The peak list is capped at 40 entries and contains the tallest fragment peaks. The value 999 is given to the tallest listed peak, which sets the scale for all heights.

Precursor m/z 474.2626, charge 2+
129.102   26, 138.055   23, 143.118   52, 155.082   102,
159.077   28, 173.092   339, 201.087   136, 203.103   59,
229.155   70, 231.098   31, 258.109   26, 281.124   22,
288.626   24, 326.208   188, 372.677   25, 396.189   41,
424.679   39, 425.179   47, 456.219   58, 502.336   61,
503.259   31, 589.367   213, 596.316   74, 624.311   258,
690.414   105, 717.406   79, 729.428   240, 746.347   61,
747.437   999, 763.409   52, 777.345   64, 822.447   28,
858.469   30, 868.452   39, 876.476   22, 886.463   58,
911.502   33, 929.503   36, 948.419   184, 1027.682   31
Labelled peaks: y4 at 502.336, y5 at 589.367, y6 at 690.414, y7 at 747.437, y8 at 876.476, b2 at 201.087, b3 at 258.109, y7-H2O at 729.428, y8-H2O at 858.469, a2 at 173.092, internal-GT at 159.077
What it could be: {"AEGTSTRLI": "near certain"}
Mods: none | Chemical formula: C39H70N12O15 | Cleavages seen: 5 of 8 | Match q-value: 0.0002 | Protein: WD repeat-containing protein 90 (WDR90, Q96KV7) | Location: 1423-1431 | Taxon: Homo sapiens | Measured neutral mass: 946.511 Da | Order not shown by the fragments: T6-I9

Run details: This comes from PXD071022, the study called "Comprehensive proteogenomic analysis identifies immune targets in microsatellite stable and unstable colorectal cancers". The sample was taken from Homo sapiens. The sample: material: primary tumor tissue (large intestine); clinical group: mucinous adenocarcinoma; extract: HLA class I peptides (W6/32 immunoprecipitation). No protease was added before measurement. The peptides were measured on Orbitrap Ascend.